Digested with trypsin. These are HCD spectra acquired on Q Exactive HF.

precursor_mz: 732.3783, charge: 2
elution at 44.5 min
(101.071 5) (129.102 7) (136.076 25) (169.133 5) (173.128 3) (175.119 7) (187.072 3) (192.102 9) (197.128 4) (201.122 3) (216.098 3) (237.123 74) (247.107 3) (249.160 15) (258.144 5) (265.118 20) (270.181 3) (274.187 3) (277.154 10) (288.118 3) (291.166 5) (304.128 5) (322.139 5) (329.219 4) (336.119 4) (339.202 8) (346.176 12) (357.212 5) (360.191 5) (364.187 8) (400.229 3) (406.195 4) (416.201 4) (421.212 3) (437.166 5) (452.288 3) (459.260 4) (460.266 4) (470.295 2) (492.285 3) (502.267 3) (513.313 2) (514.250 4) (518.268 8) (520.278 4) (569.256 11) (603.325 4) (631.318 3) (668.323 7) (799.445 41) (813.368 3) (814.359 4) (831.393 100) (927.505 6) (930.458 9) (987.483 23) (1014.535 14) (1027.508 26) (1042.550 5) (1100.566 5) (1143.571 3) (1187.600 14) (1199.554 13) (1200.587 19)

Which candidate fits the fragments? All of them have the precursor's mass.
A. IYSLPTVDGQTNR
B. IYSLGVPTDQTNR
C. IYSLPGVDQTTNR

B
Looking at matched b and y ions, we get 7 for A, 10 for B and 6 for C.

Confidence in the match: very high
Ion assignments: Imm-Q (101.071) | Imm-Y (136.076) | y1 (175.119) | a2 (249.160) | int(SLG) (258.144) | int(LGV) (270.181) | b2 (277.154) | b3-H2O (346.176) | int(SLGV) (357.212) | b3 (364.187) | y7++ (416.201) | b4-H2O (459.260) | y4 (518.268) | y7 (831.393) | y8 (930.458) | y9 (987.483) | y10 (1100.566) | y11 (1187.600)
Probably mixed in: TYGDPVYVYDSGK/2 at m/z 732.34, with b2 (265.118) | y3 (291.166) | b3 (322.139) | y4 (406.195) | b4 (437.166) | y5 (569.256) | y6 (668.323) | y9 (1027.508) | y11 (1199.554)